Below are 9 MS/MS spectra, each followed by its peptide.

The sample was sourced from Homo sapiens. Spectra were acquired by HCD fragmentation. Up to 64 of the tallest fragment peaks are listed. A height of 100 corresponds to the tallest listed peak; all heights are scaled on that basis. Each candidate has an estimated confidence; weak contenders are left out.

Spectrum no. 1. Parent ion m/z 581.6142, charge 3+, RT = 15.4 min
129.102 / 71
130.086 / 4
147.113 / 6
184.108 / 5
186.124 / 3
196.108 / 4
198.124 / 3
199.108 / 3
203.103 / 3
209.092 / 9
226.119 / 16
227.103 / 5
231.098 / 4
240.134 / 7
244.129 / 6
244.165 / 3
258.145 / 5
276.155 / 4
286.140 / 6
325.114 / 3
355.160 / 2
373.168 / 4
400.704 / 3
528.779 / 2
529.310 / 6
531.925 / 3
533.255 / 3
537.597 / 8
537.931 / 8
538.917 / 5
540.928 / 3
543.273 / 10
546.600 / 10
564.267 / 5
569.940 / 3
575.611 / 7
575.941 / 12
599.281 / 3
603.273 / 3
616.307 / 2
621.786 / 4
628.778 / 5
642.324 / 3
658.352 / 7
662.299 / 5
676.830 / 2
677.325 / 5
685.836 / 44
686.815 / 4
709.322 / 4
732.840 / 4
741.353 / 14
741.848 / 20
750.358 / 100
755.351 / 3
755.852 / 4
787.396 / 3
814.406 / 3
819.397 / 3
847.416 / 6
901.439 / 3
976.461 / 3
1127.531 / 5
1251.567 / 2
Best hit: DKESRPENEEERPK (99%)
Formula: C70H115N23O29
Fragment assignments: y1-H2O = 129.102, y1-NH3 = 130.086, y1 = 147.113, b2-H2O = 226.119, b2-NH3 = 227.103, int. KE-H2O = 240.134, b2 = 244.129, y2 = 244.165, int. KE = 258.145, b3-H2O = 355.160, b3 = 373.168, y4 = 529.310, y13 3+ = 543.273, y9 2+ = 564.267, parent-H2O 3+ = 575.611, parent-NH3 3+ = 575.941, b5-NH3 = 599.281, b5 = 616.307, y10 2+ = 642.324, y5 = 658.352, y11-H2O 2+ = 676.830, y11-NH3 2+ = 677.325, y11 2+ = 685.836, y12-H2O 2+ = 741.353, y12-NH3 2+ = 741.848, y12 2+ = 750.358, y6 = 787.396, y13 2+ = 814.406, y7 = 901.439, y9 = 1127.531

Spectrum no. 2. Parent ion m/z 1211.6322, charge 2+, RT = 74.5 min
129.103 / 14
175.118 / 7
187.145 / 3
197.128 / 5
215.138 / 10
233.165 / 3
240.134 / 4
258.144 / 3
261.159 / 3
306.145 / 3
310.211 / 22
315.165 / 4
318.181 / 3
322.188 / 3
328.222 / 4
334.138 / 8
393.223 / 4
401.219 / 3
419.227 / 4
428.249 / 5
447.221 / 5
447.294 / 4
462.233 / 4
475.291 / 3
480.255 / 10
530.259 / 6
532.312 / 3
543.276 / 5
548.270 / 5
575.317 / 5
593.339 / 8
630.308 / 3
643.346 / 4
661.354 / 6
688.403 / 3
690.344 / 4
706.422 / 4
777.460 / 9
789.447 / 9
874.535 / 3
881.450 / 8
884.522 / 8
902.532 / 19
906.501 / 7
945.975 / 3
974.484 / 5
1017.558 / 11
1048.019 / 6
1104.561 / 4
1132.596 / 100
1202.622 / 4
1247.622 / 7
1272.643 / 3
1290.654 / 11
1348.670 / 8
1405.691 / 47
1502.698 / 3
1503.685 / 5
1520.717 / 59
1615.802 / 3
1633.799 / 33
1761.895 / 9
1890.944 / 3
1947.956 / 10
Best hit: LTLFGEKLN[Deamidated]GTDPEEAILSAFR (99%)
Formula: C109H172N26O36
Fragment assignments: y1 = 175.118, a2 = 187.145, b2-H2O = 197.128, b2 = 215.138, int. LF-CO = 233.165, int. EK-H2O = 240.134, int. EK = 258.144, int. LF = 261.159, int. SAF = 306.145, b3-H2O = 310.211, int. GEK = 315.165, int. LFG = 318.181, y2 = 322.188, b3 = 328.222, int. FGE = 334.138, y3 = 393.223, int. TLFG = 419.227, int. GEKL = 428.249, int. LFGE = 447.221, a4 = 447.294, int. FGEK = 462.233, b4 = 475.291, y4 = 480.255, b5 = 532.312, y5 = 593.339, b6-H2O = 643.346, b6 = 661.354, y6 = 706.422, y7 = 777.460, b7 = 789.447, a8 = 874.535, y16 2+ = 881.450, b8-H2O = 884.522, b8 = 902.532, y8 = 906.501, y17 2+ = 945.975, y18 2+ = 974.484, b9 = 1017.558, y19 2+ = 1048.019, y20 2+ = 1104.561, y10 = 1132.596, parent-H2O 2+ = 1202.622, y11 = 1247.622, b12-H2O = 1272.643, b12 = 1290.654, y12 = 1348.670, y13 = 1405.691, y14-H2O = 1502.698, y14-NH3 = 1503.685, y14 = 1520.717, y15-H2O = 1615.802, y15 = 1633.799, y16 = 1761.895, y17 = 1890.944, y18 = 1947.956

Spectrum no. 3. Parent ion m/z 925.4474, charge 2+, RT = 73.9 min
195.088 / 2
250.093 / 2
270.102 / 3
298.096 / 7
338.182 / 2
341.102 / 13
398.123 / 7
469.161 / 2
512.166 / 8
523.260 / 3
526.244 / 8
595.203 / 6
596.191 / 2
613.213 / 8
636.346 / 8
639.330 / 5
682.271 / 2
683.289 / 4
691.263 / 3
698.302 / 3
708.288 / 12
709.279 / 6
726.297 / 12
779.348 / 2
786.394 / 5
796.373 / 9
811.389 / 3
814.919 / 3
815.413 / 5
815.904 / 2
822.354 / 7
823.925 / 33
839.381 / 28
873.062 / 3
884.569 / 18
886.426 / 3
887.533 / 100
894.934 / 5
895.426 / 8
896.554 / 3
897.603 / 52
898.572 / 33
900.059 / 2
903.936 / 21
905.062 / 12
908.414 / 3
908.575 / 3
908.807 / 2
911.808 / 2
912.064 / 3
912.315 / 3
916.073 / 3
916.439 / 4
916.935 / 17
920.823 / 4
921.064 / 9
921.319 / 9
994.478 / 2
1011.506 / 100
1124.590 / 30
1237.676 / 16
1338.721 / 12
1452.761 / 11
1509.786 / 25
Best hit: [Carbamyl]-C[Carbamidomethyl]HGNTLLPQFLGMYR (99%)
Formula: C81H124N24O22S2
Fragment assignments: int. HG = 195.088, y2 = 338.182, b2 = 341.102, b3 = 398.123, b4 = 512.166, y4 = 526.244, b5-H2O = 595.203, b5-NH3 = 596.191, b5 = 613.213, y5 = 639.330, a6 = 698.302, b6-H2O = 708.288, b6 = 726.297, y6 = 786.394, a7 = 811.389, y14-H2O 2+ = 814.919, y14-NH3 2+ = 815.413, b7-NH3 = 822.354, y14 2+ = 823.925, b7 = 839.381, parent-H2O 2+ = 916.439, parent-NH3 2+ = 916.935, y8-NH3 = 994.478, y8 = 1011.506, y9 = 1124.590, y10 = 1237.676, y11 = 1338.721, y12 = 1452.761, y13 = 1509.786

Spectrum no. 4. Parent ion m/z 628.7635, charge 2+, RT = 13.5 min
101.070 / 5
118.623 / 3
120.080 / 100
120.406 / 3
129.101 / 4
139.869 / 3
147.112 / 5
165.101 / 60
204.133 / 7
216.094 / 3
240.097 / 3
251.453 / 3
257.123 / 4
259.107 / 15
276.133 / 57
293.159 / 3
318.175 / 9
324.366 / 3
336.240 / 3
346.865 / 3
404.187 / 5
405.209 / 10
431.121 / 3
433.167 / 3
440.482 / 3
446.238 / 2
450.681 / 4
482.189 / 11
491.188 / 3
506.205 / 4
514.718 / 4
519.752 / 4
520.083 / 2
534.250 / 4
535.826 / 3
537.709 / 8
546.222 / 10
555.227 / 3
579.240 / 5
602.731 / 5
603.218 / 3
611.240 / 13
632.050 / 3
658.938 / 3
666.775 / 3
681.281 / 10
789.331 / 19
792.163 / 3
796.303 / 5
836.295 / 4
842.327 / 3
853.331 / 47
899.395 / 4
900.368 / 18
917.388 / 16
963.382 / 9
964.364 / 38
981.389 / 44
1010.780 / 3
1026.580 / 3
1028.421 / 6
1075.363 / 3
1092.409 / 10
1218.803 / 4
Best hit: FQQGDM[Oxidation]ESNGK (99%)
Formula: C50H77N15O21S
Fragment assignments: imm(Q) = 101.070, imm(F) = 120.080, y1-H2O = 129.101, y1 = 147.112, y2 = 204.133, int. QQ = 257.123, b2-NH3 = 259.107, b2 = 276.133, y3 = 318.175, b3 = 404.187, y4 = 405.209, y9-H2O 2+ = 482.189, y5 = 534.250, y10-H2O 2+ = 546.222, y10 2+ = 555.227, y6 = 681.281, y8-CH4SO = 789.331, y7 = 796.303, y8-NH3 = 836.295, y8 = 853.331, y9-CH4SO = 917.388, y9-H2O = 963.382, y9-NH3 = 964.364, y9 = 981.389, b10-H2O = 1092.409

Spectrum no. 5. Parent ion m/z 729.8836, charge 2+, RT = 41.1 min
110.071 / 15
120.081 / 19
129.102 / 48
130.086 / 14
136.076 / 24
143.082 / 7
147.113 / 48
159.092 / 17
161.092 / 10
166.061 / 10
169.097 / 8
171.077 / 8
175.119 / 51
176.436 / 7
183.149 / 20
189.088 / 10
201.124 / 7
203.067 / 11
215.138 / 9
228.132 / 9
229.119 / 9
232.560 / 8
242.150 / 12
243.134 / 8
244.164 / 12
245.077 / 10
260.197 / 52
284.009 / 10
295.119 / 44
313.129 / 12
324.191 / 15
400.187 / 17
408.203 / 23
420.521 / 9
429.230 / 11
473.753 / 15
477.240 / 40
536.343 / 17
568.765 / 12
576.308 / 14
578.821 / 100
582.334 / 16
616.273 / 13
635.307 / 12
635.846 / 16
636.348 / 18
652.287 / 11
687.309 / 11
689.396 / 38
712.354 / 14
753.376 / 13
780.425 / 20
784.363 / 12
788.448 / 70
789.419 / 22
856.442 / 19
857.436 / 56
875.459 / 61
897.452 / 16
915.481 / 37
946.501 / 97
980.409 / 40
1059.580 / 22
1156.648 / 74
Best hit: TSNPLASHDYILK (99%)
Formula: C65H103N17O21
Fragment assignments: imm(H) = 110.071, y1-H2O = 129.102, y1-NH3 = 130.086, imm(Y) = 136.076, y1 = 147.113, a2 = 161.092, b2-H2O = 171.077, b2 = 189.088, y2 = 260.197, b4 = 400.187, y7-H2O 2+ = 429.230, y8 2+ = 473.753, y4 = 536.343, y10 2+ = 578.821, y11 2+ = 635.846, y11 2+ isotope = 636.348, y7 = 875.459, y8 = 946.501, y9 = 1059.580, y10 = 1156.648

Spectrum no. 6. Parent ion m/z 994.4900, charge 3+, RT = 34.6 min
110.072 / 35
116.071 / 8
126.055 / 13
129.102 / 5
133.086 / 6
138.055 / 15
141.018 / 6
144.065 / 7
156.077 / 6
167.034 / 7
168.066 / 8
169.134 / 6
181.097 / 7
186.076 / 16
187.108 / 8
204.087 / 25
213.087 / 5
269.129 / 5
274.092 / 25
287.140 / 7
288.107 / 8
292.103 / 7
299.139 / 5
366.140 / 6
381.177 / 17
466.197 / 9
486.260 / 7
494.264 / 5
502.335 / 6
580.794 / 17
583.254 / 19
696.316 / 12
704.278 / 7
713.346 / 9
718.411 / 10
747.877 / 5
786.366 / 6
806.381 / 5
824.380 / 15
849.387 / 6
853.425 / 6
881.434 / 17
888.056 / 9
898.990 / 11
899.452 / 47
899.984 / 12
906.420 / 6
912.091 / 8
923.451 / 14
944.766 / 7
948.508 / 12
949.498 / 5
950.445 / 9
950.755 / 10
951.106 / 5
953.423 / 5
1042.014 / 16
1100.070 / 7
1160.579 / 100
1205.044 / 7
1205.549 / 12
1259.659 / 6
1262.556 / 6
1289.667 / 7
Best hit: EGVQKEDIPPADLSDQVPDTESETRIL (90%)
Formula: C126H205N33O50
Fragment assignments: int. PPAD = 381.177, int. KEDI = 486.260, int. PPADL = 494.264, y4 = 502.335, y10 2+ = 580.794, y6 = 718.411, b7 = 786.366, b8-H2O = 881.434, b8 = 899.452, y8 = 948.508, y19 2+ = 1042.014, y10 = 1160.579, y11 = 1259.659

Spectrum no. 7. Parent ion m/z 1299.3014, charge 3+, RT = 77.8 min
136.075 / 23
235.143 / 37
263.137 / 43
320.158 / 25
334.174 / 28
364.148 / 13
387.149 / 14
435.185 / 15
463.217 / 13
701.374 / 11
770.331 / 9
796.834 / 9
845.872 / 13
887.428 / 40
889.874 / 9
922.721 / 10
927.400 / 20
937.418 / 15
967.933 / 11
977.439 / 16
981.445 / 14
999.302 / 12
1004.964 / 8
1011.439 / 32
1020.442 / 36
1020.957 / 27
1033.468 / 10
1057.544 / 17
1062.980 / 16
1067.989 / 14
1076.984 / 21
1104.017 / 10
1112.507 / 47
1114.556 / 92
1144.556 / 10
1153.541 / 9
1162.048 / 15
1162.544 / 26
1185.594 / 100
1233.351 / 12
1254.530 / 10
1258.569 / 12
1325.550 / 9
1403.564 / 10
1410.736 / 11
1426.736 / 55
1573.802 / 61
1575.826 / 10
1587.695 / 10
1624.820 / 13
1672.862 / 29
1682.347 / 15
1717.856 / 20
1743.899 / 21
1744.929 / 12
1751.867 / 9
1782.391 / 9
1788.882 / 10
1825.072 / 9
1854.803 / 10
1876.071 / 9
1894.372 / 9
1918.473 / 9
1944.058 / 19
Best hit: VYAEADSQESADHLAHEVSLAVFQLAGGIGERPQPGF (99%)
Formula: C172H259N47O57
Fragment assignments: imm(Y) = 136.075, a2 = 235.143, b2 = 263.137, y3 = 320.158, b3 = 334.174, int. YAE = 364.148, int. AEAD = 387.149, int. YAEA = 435.185, b4 = 463.217, y6 = 701.374, y8 = 887.428, b17 2+ = 927.400, b18-H2O 2+ = 967.933, b19-H2O 2+ = 1011.439, b19 2+ = 1020.442, y10 = 1057.544, b20-H2O 2+ = 1067.989, b20 2+ = 1076.984, b21 2+ = 1112.507, y11 = 1114.556, b22-NH3 2+ = 1153.541, b22 2+ = 1162.048, b22 2+ isotope = 1162.544, y12 = 1185.594, b13 = 1403.564, y14 = 1426.736, y15 = 1573.802, b15 = 1587.695, y16 = 1672.862, y17 = 1743.899, b34 2+ = 1788.882

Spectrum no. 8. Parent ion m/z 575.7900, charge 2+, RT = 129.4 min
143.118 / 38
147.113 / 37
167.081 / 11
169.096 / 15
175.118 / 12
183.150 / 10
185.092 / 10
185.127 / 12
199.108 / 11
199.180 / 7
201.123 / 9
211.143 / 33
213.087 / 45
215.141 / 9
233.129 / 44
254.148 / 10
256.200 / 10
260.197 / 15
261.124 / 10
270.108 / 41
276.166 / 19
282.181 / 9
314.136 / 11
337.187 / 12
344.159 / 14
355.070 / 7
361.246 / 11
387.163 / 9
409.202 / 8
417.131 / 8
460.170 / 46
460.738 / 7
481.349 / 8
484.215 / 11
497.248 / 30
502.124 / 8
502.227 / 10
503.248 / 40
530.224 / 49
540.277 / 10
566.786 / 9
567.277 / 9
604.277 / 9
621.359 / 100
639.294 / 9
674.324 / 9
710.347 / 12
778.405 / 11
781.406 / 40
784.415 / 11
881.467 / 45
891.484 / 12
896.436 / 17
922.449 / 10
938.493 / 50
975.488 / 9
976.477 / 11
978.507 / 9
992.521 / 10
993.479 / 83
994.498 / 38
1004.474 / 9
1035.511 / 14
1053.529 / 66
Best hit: PN[Deamidated]GPYPYTLK (99%)
Formula: C55H79N11O16
Fragment assignments: y1 = 147.113, a2 = 185.092, b2 = 213.087, y2 = 260.197, b3 = 270.108, y3 = 361.246, a5 = 502.227, b5 = 530.224, parent-H2O 2+ = 566.786, parent-NH3 2+ = 567.277, y5 = 621.359, y6 = 784.415, y7 = 881.467, y8 = 938.493, a9 = 976.477, b9 = 1004.474, y9-H2O = 1035.511, y9 = 1053.529

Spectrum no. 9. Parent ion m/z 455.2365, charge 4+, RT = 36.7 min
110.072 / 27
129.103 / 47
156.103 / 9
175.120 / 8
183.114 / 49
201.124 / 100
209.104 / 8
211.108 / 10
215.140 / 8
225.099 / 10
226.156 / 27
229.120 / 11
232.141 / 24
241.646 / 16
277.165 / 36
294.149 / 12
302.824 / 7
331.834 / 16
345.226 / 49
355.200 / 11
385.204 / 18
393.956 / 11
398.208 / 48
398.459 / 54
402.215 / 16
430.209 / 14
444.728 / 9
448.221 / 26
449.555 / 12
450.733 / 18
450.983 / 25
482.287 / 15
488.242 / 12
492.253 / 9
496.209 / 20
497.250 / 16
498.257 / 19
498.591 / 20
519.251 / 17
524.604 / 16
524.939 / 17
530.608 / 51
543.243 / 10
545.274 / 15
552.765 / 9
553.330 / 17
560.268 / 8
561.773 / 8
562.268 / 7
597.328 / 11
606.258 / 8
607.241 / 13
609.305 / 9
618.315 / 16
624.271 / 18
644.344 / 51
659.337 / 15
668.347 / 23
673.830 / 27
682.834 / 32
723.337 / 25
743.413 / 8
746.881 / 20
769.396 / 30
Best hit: Q[Deamidated]VPKELESHTDAHLGR (99%)
Formula: C77H124N24O27
Fragment assignments: imm(H) = 110.072, y1 = 175.120, a2 = 201.124, int. AH = 209.104, b2-H2O = 211.108, int. SH = 225.099, int. PK = 226.156, b2 = 229.120, y2 = 232.141, y4 2+ = 241.646, y5 2+ = 277.165, y8 3+ = 302.824, y9 3+ = 331.834, y3 = 345.226, int. PKE = 355.200, y7 2+ = 385.204, y14 4+ = 398.208, y14 4+ isotope = 398.459, y8-H2O 2+ = 444.728, b8-NH3 2+ = 448.221, parent-H2O 4+ = 450.733, parent-NH3 4+ = 450.983, y4 = 482.287, y9-H2O 2+ = 488.242, y9 2+ = 497.250, y13 3+ = 498.257, y13 3+ isotope = 498.591, y14 3+ = 530.608, y10-H2O 2+ = 552.765, y10 2+ = 561.773, int. PKELE = 597.328, y11-H2O 2+ = 609.305, y11 2+ = 618.315, y6 = 668.347, y12-H2O 2+ = 673.830, y12 2+ = 682.834, y13 2+ = 746.881, y7 = 769.396